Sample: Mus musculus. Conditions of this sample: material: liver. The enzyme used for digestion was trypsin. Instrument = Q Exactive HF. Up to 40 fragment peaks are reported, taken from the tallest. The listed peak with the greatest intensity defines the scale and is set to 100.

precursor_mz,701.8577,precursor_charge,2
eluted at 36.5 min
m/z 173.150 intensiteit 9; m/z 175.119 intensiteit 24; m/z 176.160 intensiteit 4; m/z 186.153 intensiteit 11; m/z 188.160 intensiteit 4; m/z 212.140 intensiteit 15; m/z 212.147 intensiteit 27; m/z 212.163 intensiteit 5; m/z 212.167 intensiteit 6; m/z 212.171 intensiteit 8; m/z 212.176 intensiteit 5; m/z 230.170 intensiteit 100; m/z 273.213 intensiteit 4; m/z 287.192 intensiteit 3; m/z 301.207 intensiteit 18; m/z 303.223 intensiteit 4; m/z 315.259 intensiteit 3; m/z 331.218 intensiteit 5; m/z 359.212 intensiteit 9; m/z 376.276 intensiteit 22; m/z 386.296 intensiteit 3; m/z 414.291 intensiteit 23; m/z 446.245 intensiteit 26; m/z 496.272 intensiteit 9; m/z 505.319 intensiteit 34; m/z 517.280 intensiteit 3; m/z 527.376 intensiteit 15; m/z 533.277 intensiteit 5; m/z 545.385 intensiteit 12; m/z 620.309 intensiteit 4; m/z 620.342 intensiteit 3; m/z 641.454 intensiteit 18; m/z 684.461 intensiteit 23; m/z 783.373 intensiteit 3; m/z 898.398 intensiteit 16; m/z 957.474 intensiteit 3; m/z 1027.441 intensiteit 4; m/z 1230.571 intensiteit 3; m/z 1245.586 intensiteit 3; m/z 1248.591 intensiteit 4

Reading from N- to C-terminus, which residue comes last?
Residue: lysine (K).

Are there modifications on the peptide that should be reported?
Yes, modified as follows: a TMT 6/10/11-plex tag on the N-terminus and a TMT 6/10/11-plex tag on K8.

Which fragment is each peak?
376.276 (y1), 505.319 (y2), 620.342 (y3), 957.474 (y6), 331.218 (b1), 446.245 (b2), 533.277 (b3), 620.309 (b4), 783.373 (b5), 898.398 (b6), 1027.441 (b7), 303.223 (a1), 230.170 (intact tag)

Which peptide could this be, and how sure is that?
[+229.1629]-TDSSYDEK[+229.1629] [confident, 99%]

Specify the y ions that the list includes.
y1, y2, y3 and y6.

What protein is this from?
Glutathione S-transferase Mu 1 (Gstm1, P10649), residues 24 to 31.

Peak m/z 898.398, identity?
It is b6 at m/z 898.398: the first 6 residues (TDSSYD), charge 1+.